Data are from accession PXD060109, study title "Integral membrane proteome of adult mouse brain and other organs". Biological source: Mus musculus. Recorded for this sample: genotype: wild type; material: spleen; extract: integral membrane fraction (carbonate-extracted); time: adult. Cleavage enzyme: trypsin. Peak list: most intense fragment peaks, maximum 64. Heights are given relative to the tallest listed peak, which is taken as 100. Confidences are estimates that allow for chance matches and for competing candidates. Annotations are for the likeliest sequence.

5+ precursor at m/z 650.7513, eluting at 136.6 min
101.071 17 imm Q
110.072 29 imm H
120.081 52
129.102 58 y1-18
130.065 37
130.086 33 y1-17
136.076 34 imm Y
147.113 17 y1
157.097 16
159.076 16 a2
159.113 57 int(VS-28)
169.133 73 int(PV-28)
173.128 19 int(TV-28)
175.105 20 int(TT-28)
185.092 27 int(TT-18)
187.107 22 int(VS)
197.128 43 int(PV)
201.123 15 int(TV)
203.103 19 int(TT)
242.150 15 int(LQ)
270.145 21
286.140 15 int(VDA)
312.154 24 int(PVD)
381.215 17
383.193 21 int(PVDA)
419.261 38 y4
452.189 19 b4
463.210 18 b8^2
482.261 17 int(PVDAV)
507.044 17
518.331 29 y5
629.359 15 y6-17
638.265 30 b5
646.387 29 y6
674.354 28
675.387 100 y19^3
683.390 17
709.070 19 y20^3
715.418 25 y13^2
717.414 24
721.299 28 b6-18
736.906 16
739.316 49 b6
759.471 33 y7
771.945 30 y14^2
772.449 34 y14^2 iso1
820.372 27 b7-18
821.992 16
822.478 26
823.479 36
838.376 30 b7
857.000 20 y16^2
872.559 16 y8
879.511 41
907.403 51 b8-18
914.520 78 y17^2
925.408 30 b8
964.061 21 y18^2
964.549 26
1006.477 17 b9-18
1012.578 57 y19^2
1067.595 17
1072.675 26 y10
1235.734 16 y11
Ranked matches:
- DAQHWTVSVTTPVDAVIGHYSLLLQVSGKK - 99%
Modifications: none
Formula: C147H233N39O44
Calculated mass: 3248.7194 Da
Intensity explained: 78%
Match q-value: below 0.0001
Source protein: Protein 4.2 (Epb42, P49222)
Protein positions: 98-127
Taxon: Mus musculus
Stretches of unproven order: D1-H4, V9-T10, A15-V16, G18-H19, S21-L22, S27-K29